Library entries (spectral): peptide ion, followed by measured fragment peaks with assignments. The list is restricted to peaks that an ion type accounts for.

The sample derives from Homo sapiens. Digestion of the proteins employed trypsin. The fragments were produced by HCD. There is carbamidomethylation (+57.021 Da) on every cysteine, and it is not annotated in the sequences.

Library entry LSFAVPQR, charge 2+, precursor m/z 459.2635
120.081 100 imm(F)
143.118 17 internal AV-CO
171.113 18 internal AV
173.129 37 a2
175.119 58 y1
183.113 17 b2-H2O
201.124 40 b2
219.113 22 internal FA
330.181 16 b3-H2O
383.205 19 y3-NH3
400.231 86 y3
499.302 34 y4
570.339 55 y5
717.405 57 y6
804.438 45 y7
Chance of being right: 99%

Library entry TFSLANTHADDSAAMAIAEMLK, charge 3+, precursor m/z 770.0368
104.053 7 imm(M)
110.072 5 imm(H)
120.081 20 imm(F)
129.102 10 y1-H2O
147.113 14 y1
173.128 8 internal SL-CO
201.124 10 internal SL
221.128 100 a2
249.124 26 b2
260.197 5 y2
318.144 7 b3-H2O
336.155 5 b3
520.280 8 b5
591.318 14 y5
657.282 6 b13-H2O²⁺
704.403 16 y6
775.437 20 y7
906.483 18 y8
926.444 6 b9-NH3
930.431 16 y18²⁺
977.510 10 y9
1030.497 38 y20²⁺
1365.624 5 y13
1402.603 8 b14
Chance of being right: 99%